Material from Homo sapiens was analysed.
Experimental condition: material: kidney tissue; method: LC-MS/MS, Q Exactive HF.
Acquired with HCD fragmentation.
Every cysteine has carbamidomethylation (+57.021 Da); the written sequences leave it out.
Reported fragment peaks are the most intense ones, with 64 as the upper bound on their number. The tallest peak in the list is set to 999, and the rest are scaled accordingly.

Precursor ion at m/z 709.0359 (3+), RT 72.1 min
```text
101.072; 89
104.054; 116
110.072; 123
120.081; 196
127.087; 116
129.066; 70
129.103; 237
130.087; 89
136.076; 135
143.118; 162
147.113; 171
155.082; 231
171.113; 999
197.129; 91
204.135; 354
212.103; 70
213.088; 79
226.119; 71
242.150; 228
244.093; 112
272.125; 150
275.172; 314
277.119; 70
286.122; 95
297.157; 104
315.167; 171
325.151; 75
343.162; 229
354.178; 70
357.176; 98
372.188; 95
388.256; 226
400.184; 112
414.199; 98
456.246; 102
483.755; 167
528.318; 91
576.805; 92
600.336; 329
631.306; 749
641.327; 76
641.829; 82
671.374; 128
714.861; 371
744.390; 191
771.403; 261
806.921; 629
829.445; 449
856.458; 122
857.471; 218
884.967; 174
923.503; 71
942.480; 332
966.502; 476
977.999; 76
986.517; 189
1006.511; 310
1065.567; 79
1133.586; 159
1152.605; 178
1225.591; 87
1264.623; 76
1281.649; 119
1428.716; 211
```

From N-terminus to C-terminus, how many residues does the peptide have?
A total of 22 residues.

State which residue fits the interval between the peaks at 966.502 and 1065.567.
The match is valine (V): gap 99.065, residue mass 99.068.

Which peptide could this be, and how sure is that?
IGAN[+0.9840]GVAIFESVHGTAPDIAGK, 0.99

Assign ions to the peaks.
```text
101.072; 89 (int(GA-CO))
104.054; 116 (none)
110.072; 123 (immonium H)
120.081; 196 (immonium F)
127.087; 116 (none)
129.066; 70 (int(GA))
129.103; 237 (y1-H2O)
130.087; 89 (y1-NH3)
136.076; 135 (none)
143.118; 162 (a2)
147.113; 171 (y1)
155.082; 231 (none)
171.113; 999 (b2)
197.129; 91 (none)
204.135; 354 (y2)
212.103; 70 (none)
213.088; 79 (int(PD))
226.119; 71 (none)
242.150; 228 (b3)
244.093; 112 (int(GAN[+0.9840]))
272.125; 150 (int(N[+0.9840]GV))
275.172; 314 (y3)
277.119; 70 (int(FE))
286.122; 95 (none)
297.157; 104 (none)
315.167; 171 (none)
325.151; 75 (none)
343.162; 229 (int(AN[+0.9840]GV))
354.178; 70 (none)
357.176; 98 (b4)
372.188; 95 (none)
388.256; 226 (y4)
400.184; 112 (none)
414.199; 98 (b5)
456.246; 102 (none)
483.755; 167 (y10²⁺)
528.318; 91 (none)
576.805; 92 (y12²⁺)
600.336; 329 (y6)
631.306; 749 (none)
641.327; 76 (y13²⁺)
641.829; 82 (y13²⁺ 13C)
671.374; 128 (y7)
714.861; 371 (y14²⁺)
744.390; 191 (none)
771.403; 261 (y15²⁺)
806.921; 629 (y16²⁺)
829.445; 449 (y9)
856.458; 122 (y17²⁺)
857.471; 218 (none)
884.967; 174 (y18²⁺)
923.503; 71 (none)
942.480; 332 (y19²⁺)
966.502; 476 (y10)
977.999; 76 (y20²⁺)
986.517; 189 (none)
1006.511; 310 (y21²⁺)
1065.567; 79 (y11)
1133.586; 159 (none)
1152.605; 178 (y12)
1225.591; 87 (none)
1264.623; 76 (y13-NH3)
1281.649; 119 (y13)
1428.716; 211 (y14)
```

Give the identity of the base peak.
The identity of the m/z 171.113 peak is b2: the first 2 residues (IG), charge 1+.

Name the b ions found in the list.
b2, b3, b4 and b5.

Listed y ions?
y1, y2, y3, y4, y6, y7, y9, y10, y11, y12, y13, y14, y15, y16, y17, y18, y19, y20 and y21.

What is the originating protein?
Isocitrate dehydrogenase [NAD] subunit alpha, mitochondrial (IDH3A, P50213), residues 278 to 299.